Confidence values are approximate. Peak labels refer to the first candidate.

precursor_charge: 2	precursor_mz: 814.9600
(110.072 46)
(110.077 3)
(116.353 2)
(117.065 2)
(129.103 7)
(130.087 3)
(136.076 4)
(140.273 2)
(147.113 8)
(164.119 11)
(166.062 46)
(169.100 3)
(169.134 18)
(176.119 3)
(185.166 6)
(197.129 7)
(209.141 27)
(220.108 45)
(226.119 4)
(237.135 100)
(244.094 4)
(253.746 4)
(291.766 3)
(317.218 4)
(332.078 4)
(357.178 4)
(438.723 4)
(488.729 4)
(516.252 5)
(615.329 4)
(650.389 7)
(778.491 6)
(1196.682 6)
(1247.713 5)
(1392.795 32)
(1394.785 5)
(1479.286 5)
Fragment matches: y1+ (147.113) | y3+ (317.218) | y6+ (650.389) | y7+ (778.491) | y11+ (1196.682) | y13+ (1392.795) | b2+ (237.135) | y1-H2O+ (129.103) | y1-NH3+ (130.087) | a2+ (209.141) | PV-CO internal (169.134) | PV internal (197.129) | PVSTM internal (516.252) | immonium H (110.072) | immonium Y (136.076)
Call: VHPVSTMVKGLYGIK
Assignment confidence: fairly high
Alternatives: n/a
Chemical formula: C75H125N19O19S
Mass error: -4.0 ppm
Explained intensity: 62%
Protein: L-lactate dehydrogenase C chain (LDHC, P07864)
Location: 270-284
Organism: Homo sapiens
Measured neutral mass: 1627.905 Da
Order taken from the database: V1-H2, P3-V4, S5-V8, G10-Y12, G13-I14

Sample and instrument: The sample originates from Homo sapiens. Digestion was done with trypsin. Fragmentation type: HCD.